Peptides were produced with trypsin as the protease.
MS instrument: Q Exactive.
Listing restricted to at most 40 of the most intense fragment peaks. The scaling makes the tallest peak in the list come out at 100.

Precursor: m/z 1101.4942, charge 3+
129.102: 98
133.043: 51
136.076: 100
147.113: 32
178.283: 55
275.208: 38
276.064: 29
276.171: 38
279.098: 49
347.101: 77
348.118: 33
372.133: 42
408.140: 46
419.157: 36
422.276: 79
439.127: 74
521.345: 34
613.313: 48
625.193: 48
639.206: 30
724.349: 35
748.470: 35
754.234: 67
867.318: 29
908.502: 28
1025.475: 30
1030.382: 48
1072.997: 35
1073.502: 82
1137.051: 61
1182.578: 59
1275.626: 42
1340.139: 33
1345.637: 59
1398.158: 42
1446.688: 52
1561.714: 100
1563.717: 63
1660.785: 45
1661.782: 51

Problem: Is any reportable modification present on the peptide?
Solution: Yes, the following: carbamidomethylation on C3, carbamidomethylation on C12, carbamidomethylation on C19 and carbamidomethylation on C20.

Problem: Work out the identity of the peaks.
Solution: y(1) +K (147.113); y(2) +K (275.208); y(3) +F (422.276); y(4) +V (521.345); y(6) +NL (748.470); y(7) +C(cam) (908.502); y(9) +NC(cam) (1182.578); y(10) +Y (1345.637); y(11) +T (1446.688); y(12) +D (1561.714); y(13) +V (1660.785); y(17)++ (1072.997); y(18)++ +K (1137.051); b(2) +YD (279.098); b(3) +C(cam) (439.127); b(5) +AD (625.193); b(6) +E (754.234); b(8) +YI (1030.382); y(1)-H2O (129.102); DC(cam) internal (276.064); FK internal (276.171); DC(cam)A internal (347.101); PNC(cam) internal (372.133); DEY internal (408.140); imm. C(cam) (133.043); imm. Y (136.076); y(17)++ 13C (1073.502); y(13) 13C (1661.782)

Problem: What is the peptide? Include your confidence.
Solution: YDC(cam)ADEYIKPNC(cam)IVDTYNC(cam)C(cam)NLVFKK 0.98

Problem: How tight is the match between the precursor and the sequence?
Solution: Error +1.7 ppm vs. calculated m/z 1101.4924.

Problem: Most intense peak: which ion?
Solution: The peak at m/z 1561.714 comes from y(12), that is, the last 12 residues (DTYNCCNLVFKK), charge 1+.

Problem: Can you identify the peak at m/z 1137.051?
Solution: Identity of m/z 1137.051: y(18)++ - the last 18 residues (KPNCIVDTYNCCNLVFKK), charge 2+.